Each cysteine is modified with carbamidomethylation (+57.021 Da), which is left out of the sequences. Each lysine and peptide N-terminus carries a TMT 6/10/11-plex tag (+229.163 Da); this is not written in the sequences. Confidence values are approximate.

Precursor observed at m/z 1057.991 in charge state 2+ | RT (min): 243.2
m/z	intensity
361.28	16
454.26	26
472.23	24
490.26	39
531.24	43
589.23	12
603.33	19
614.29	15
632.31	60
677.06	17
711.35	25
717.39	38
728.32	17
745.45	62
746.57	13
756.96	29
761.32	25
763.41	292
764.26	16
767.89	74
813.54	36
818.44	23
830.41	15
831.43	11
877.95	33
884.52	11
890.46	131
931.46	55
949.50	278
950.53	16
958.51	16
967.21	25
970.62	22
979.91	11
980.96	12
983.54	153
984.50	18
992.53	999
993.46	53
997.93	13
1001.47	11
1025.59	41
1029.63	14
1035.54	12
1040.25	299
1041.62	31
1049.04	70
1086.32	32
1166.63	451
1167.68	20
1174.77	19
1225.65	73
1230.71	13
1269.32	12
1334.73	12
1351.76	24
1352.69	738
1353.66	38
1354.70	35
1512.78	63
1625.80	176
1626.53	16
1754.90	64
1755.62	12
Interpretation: GETDEEYLWCIEQTL [99%]
Mods: only the fixed ones; Share of listed intensity explained: 55%; Bonds covered: 8 of 14; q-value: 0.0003; Source protein: Adenosylhomocysteinase (Ahcy, P10760); Protein positions: 104-118; Species: Rattus norvegicus; Observed mass: 2113.967 Da; Termini: one end was not made by the enzyme
Ions assigned: 361.28 -> y3, 490.26 -> y4, 763.41 -> y6, 949.50 -> y7, 1225.65 -> y9, 632.31 -> b4, 761.32 -> b5, 890.46 -> b6, 1166.63 -> b8, 1352.69 -> b9, 1512.78 -> b10, 1625.80 -> b11, 1754.90 -> b12, 472.23 -> y4-H2O, 745.45 -> y6-H2O, 931.46 -> y7-H2O, 1035.54 -> b7-H2O, 1025.59 -> a7, 1049.04 -> prec-H2O²⁺, 746.57 -> y6-H2O iso1, 764.26 -> y6 iso1, 950.53 -> y7 iso1, 1167.68 -> b8 iso1, 1353.66 -> b9 iso1

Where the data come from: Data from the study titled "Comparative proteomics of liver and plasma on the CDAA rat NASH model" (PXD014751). This sample is of Rattus norvegicus origin. Recorded for this sample: strain: Han Wistar (RjHan:WI); time: 12 weeks on diet; diet: CDAA and CSAA animals mixed in one TMT plex. Proteins were proteolysed with trypsin. The mass spectrometer used was Orbitrap Fusion Lumos, with CID as the fragmentation method. Expect fragment mass errors of up to 0.5 m/z.